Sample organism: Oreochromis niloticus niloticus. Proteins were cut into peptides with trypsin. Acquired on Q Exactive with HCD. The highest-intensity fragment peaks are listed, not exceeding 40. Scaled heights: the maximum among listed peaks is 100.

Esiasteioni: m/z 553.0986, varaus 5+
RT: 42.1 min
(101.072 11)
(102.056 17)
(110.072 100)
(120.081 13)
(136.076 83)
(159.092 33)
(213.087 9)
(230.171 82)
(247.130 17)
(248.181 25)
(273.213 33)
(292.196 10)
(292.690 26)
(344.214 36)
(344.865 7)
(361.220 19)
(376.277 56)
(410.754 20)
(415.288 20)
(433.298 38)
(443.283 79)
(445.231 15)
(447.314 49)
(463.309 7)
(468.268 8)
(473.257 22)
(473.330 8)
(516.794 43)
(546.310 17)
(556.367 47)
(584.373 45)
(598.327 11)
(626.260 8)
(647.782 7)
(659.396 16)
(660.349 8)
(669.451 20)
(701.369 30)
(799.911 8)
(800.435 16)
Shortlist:
1. [+229.1629]-NVIIWGNHSSTQYPDVHHAK[+229.1629] (prob. 99%)
Calculated monoisotopic mass: 2760.4502 Da | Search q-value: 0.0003 | Species: Oreochromis niloticus | Stretches of unproven order: W5-H8, S9-Q12
Peak labels:
101.072 → Q immonium
110.072 → H immonium
136.076 → Y immonium
159.092 → W immonium
213.087 → internal-PD
230.171 → cleaved tag
292.690 → y3++
344.214 → b1
344.865 → y7+++
361.220 → y4++
376.277 → y1
410.754 → y5++
415.288 → a2
443.283 → b2
445.231 → internal-VHHA
447.314 → y2
468.268 → y6++
516.794 → y7++
556.367 → b3
584.373 → y3
598.327 → y8++
669.451 → b4
799.911 → y12++